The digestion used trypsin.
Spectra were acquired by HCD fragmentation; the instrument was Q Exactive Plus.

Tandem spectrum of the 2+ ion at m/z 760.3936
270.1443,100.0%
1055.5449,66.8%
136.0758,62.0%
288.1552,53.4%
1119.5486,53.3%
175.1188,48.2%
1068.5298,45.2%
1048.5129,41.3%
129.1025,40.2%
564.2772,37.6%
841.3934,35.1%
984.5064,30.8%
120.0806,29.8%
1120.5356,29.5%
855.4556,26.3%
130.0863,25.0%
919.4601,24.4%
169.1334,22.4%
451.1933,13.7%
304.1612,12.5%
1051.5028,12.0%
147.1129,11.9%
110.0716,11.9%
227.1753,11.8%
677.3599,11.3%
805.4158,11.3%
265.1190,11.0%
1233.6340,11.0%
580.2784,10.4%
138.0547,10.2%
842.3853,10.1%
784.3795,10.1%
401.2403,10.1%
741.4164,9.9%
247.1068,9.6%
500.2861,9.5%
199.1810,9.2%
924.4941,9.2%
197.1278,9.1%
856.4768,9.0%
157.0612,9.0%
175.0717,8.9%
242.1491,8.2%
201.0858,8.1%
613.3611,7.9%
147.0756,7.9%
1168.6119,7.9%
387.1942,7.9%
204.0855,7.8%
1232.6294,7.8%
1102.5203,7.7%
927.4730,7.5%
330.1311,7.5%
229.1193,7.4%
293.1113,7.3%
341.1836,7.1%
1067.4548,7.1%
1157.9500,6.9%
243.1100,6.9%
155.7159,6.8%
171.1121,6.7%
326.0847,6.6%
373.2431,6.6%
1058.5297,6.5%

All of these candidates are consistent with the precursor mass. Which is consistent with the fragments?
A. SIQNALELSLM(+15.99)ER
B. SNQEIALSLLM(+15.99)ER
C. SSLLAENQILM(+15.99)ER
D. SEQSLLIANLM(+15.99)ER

The answer is SSLLAENQILM(+15.99)ER, option C. Matched b and y ions: 4 for A, 5 for B, 13 for C and 4 for D.

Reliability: 99%
Explained peaks: 175.1188 -> y1; 304.1612 -> y2; 451.1933 -> y3; 564.2772 -> y4; 677.3599 -> y5; 805.4158 -> y6; 919.4601 -> y7; 1048.5129 -> y8; 1119.5486 -> y9; 1232.6294 -> y10; 175.0717 -> b2; 288.1552 -> b3; 401.2403 -> b4; 500.2861 -> y4-CH4SO; 984.5064 -> y8-CH4SO; 1055.5449 -> y9-CH4SO; 1102.5203 -> y9-NH3; 157.0612 -> b2-H2O; 270.1443 -> b3-H2O; 147.0756 -> a2; 373.2431 -> a4; 1233.6340 -> y10 iso1